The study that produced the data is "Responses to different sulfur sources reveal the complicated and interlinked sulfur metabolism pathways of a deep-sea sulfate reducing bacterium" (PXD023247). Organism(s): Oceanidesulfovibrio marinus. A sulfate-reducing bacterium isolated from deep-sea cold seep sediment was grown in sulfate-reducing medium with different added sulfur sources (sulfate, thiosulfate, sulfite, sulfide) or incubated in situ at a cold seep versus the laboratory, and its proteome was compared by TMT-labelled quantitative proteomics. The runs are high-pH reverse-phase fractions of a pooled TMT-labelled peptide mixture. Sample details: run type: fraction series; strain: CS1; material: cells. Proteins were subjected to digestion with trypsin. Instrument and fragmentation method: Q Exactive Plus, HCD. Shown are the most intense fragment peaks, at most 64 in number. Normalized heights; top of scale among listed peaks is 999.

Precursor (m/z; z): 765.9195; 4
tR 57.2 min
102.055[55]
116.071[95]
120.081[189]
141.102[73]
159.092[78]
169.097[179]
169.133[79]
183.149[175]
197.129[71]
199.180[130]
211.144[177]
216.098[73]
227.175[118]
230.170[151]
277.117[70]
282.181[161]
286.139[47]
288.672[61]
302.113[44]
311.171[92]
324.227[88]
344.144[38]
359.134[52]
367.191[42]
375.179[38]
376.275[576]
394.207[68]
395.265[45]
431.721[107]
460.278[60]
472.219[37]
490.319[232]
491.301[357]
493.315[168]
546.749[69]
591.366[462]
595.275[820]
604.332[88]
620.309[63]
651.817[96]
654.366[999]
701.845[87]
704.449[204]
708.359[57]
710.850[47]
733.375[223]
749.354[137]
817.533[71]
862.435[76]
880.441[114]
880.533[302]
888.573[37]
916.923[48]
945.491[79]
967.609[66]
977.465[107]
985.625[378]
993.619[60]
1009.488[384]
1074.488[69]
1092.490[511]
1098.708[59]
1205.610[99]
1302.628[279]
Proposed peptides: {"(tmt)-AM(ox)GVEFEPVNTAWDGIIPALLTNK(tmt)": "almost certain"}
Modifications: a TMT 6/10/11-plex tag on the N-terminus, oxidation on M2 and a TMT 6/10/11-plex tag on K24
Precursor error: +2.7 ppm
Share of listed intensity explained: 45%
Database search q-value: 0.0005
Peak assignments:
376.275  y1
490.319  y2
591.366  y3
704.449  y4
817.533  y5
888.573  y6
985.625  y7
493.315  y7++
1098.708  y8
604.332  b4
733.375  b5
880.441  b6
1009.488  b7
1205.610  b9
967.609  y7-H2O
862.435  b6-H2O
945.491  b7-CH4SO
1302.628  b10-NH3
282.181  int IPA
286.139  int GVE
311.171  int PVN
324.227  int IIP
359.134  int WDG
395.265  int IIPA
472.219  int WDGI
102.055  E immonium
120.081  F immonium
159.092  W immonium
230.170  intact tag
Probable co-eluting peptide: (tmt)-MVC(cam)ELDDPLILIYDK(tmt), charge 3, m/z 765.75; its peaks: b2 460.278, y2 491.301, b3 620.309, y3 654.366, b4 749.354, y5 880.533, b6 977.465, y6 993.619, b7 1092.490